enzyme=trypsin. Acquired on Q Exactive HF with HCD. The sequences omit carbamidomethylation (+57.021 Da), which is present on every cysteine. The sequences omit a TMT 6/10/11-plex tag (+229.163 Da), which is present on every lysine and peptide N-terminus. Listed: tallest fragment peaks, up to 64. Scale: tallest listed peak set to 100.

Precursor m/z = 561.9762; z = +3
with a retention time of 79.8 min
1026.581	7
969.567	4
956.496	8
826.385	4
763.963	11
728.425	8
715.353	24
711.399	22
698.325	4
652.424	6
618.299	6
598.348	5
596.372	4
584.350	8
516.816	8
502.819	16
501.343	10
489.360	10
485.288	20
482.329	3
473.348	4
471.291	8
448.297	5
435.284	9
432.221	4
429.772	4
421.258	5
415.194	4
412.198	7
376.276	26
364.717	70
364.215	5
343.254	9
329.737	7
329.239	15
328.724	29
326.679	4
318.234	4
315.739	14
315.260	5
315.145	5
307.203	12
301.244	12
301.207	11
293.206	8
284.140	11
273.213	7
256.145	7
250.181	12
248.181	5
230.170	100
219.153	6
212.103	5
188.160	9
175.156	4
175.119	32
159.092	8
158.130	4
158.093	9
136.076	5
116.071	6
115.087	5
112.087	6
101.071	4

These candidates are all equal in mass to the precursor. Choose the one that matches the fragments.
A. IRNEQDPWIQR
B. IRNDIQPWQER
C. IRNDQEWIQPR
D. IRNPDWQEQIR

Candidate B. Looking at matched b and y ions, we get 4 for A, 13 for B, 7 for C and 4 for D.

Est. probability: 99%
Ion assignments: Imm-Q at 101.071 | Imm-R-NH3 at 112.087 | y1-NH3+ at 158.093 | Imm-W at 159.092 | y1+ at 175.119 | cleaved tag at 230.170 | b2++ at 250.181 | b3++ at 307.203 | a1+ at 315.260 | b1+ at 343.254 | b4++ at 364.717 | int QPW at 412.198 | y3-NH3+ at 415.194 | b5++ at 421.258 | y3+ at 432.221 | b2-NH3+ at 482.329 | b6++ at 485.288 | b3-NH3+ at 596.372 | y4+ at 618.299 | y5-NH3+ at 698.325 | b4-NH3+ at 711.399 | y5+ at 715.353 | b4+ at 728.425 | y6-NH3+ at 826.385 | y7+ at 956.496 | b6+ at 969.567